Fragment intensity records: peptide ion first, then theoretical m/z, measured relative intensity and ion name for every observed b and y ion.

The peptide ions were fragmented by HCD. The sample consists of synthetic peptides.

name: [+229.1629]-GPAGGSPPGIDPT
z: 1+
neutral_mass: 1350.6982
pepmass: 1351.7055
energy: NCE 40
      mass    rel_int assignment
--------------------------------
   217.118         27         y2
   287.192         97         b1
   332.145         10         y3
   384.244         19         b2
   455.282         53         b3
   512.303         70         b4
   569.324        100         b5
   599.304         11         y6
   656.357         67         b6
   696.356         19         y7
   753.409          4         b7
   907.484         10         b9
  1135.594          3        b11
//

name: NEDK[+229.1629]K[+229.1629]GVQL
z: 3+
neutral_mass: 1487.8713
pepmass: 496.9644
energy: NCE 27
      mass    rel_int assignment
--------------------------------
   132.102         11         y1
   244.093          9         b2
   260.160         18         y2
   358.692          6       b4++
   537.321         28       b5++
   565.832         18       b6++
   615.366        100       b7++
   623.400         27       y7++
   679.396         22       b8++
   773.508          6         y5
//

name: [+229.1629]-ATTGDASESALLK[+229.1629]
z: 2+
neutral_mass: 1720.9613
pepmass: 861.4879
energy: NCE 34
      mass    rel_int assignment
--------------------------------
   301.207         47         b1
   376.276        100         y1
   402.255         33         b2
   489.360         53         y2
   503.303         18         b3
   560.324         10         b4
   602.444         28         y3
   673.481         15         y4
   675.351         99         b5
   746.388         21         b6
   760.513         32         y5
   833.420         15         b7
   889.556          9         y6
   962.463         18         b8
   976.588         16         y7
  1047.625         33         y8
  1049.495         16         b9
  1120.532         18        b10
  1162.652          4         y9
  1219.673          9        y10
  1233.616         16        b11
  1320.721          7        y11
  1346.700          8        b12
  1421.769          6        y12
//

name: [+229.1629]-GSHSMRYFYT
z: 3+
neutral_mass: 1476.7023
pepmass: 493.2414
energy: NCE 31
      mass    rel_int assignment
--------------------------------
   120.066         22         y1
   256.145         13       b3++
   283.129          5         y2
   287.192          3         b1
   299.661          5       b4++
   374.224         12         b2
   375.184          1       y5++
   443.232         32       b6++
   511.283         11         b3
   524.763         34       b7++
   598.298        100       b8++
   679.829         26       b9++
   729.355          1         b5
   749.362          3         y5
   880.402          8         y6
   967.434         19         y7
  1195.588          2         b8
//